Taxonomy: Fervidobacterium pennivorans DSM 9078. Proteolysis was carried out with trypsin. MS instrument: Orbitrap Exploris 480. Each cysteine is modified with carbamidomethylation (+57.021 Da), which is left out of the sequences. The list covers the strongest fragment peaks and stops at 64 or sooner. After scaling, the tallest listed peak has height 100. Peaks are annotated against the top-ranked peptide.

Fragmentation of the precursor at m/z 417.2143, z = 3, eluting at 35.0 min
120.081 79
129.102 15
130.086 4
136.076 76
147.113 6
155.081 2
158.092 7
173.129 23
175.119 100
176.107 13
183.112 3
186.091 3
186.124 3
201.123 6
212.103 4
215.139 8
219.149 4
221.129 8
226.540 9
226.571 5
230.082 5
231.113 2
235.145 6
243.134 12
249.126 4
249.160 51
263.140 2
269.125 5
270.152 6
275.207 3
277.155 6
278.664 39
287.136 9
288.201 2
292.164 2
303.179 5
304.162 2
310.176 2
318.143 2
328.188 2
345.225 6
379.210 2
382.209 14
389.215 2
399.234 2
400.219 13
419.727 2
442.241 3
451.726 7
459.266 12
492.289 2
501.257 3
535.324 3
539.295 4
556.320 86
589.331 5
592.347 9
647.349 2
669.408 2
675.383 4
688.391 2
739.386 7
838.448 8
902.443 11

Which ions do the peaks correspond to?
147.113 = y1 +K, 275.207 = y2 +K, 535.324 = y4 +PY, 592.347 = y5 +G, 739.386 = y6 +M(ox), 902.443 = y7 +Y, 451.726 = y7 2+, 501.257 = y8 2+ +V, 249.126 = b2 +FT, 129.102 = y1-H2O, 130.086 = y1-NH3, 675.383 = y6-CH4SO, 838.448 = y7-CH4SO, 419.727 = y7-CH4SO 2+, 231.113 = b2-H2O, 221.129 = a2, 318.143 = int. GPY, 389.215 = int. PYK, 120.081 = imm. F, 136.076 = imm. Y

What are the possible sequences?
FTVYM(ox)GPYKK, confident, 99%
Looks chimeric with: YLPNGLR, 2+, precursor 416.74. Ions: 175.119 = y1, 277.155 = b2, 288.201 = y2, 345.225 = y3, 459.266 = y4, 556.320 = y5, 669.408 = y6